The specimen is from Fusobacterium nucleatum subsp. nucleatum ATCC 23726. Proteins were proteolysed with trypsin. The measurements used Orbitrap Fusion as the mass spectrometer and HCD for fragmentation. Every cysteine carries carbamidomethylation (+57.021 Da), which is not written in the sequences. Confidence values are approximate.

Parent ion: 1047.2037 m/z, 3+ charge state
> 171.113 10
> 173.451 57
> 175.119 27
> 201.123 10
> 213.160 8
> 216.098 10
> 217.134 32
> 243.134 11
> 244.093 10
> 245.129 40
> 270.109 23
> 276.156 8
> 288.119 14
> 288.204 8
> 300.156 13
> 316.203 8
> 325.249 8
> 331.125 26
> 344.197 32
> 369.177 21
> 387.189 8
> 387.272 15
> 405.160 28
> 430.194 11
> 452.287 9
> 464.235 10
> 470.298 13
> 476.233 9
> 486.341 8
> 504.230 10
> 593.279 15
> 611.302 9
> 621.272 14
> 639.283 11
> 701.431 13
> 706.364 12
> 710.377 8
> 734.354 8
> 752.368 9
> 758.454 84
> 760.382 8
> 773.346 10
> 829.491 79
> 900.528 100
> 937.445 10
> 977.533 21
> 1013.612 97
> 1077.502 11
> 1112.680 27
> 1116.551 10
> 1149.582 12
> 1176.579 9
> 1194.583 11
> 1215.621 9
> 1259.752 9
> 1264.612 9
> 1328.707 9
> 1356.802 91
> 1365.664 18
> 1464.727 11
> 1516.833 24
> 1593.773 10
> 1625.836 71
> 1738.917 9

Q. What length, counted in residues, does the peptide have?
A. It contains 31 residues.

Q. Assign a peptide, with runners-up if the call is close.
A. IGSYSMIGGASAVSQDVCPFVLAAGNTVVLR, 99%

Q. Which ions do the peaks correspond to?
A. 171.113 b2, 175.119 y1, 201.123 internal TV, 213.160 internal VL, 216.098 internal SQ, 217.134 internal PF-CO, 244.093 internal QD, 245.129 internal PF, 288.204 y2, 331.125 internal SQD, 344.197 internal PFV, 387.272 y3, 405.160 internal CPF, 430.194 internal VSQD, 486.341 y4, 504.230 internal VCPF, 621.272 b6-H2O, 639.283 b6, 701.431 y6, 734.354 b7-H2O, 752.368 b7, 758.454 y7, 829.491 y8, 900.528 y9, 937.445 b10, 1013.612 y10, 1077.502 b12-H2O, 1112.680 y11, 1176.579 b13-H2O, 1194.583 b13, 1259.752 y12, 1356.802 y13, 1516.833 y14
Likely interfering peptide: DATVLEVTDGCLLIETSEK [z=2] - 276.156 y2, 288.119 b3, 387.189 b4, 464.235 y4, 593.279 y5, 706.364 y6, 1149.582 y10, 1264.612 y11, 1365.664 y12, 1464.727 y13, 1593.773 y14